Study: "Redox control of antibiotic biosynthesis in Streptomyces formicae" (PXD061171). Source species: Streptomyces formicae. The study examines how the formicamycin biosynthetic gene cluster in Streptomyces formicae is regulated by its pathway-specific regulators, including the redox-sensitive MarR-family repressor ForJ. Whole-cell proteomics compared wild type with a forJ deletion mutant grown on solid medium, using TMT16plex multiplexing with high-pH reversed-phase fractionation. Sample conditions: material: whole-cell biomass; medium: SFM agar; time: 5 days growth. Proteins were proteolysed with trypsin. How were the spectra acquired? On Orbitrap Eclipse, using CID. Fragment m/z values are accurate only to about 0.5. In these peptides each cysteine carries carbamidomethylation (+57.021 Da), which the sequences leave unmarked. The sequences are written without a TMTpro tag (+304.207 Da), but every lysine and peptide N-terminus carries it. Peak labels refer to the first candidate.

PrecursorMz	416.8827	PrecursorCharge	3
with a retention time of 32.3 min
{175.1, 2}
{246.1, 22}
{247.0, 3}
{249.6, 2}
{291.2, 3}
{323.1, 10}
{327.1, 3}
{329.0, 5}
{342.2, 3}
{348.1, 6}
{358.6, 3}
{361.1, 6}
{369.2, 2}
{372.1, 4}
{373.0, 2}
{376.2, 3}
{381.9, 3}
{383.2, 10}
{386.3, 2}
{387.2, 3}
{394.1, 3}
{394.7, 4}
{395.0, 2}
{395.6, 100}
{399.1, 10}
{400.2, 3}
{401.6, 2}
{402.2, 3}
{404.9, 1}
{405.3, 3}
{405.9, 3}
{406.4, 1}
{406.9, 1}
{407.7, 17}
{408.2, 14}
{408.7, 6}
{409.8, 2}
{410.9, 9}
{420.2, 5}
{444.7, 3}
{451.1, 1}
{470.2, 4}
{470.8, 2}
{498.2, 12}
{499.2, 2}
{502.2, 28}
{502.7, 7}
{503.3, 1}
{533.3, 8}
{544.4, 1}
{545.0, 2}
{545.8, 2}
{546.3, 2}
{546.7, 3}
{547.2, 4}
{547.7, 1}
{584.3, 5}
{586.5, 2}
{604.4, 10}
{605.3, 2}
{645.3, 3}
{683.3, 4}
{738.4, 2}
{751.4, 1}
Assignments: 175.1 (y1 +R), 246.1 (y2 +A), 361.1 (y3 +D), 498.2 (y4 +H), 645.3 (y5 +M[+15.9949]), 323.1 (y5^2), 420.2 (b1 +D), 533.3 (b2 +L), 604.4 (b3 +A), 751.4 (b4 +M[+15.9949]), 376.2 (b4^2), 444.7 (b5^2 +H), 502.2 (b6^2 +D), 410.9 (prec-H2O^3), 499.2 (y4 M+1), 605.3 (b3 M+1)
Possible peptides:
1. DLAM[+15.9949]HDAR 99%
PTMs: oxidation on M4
Calculated mass: 1247.6253 Da
Precursor error: +0.8 ppm
Bonds covered: 7 of 7
Residues whose order the peaks leave open: none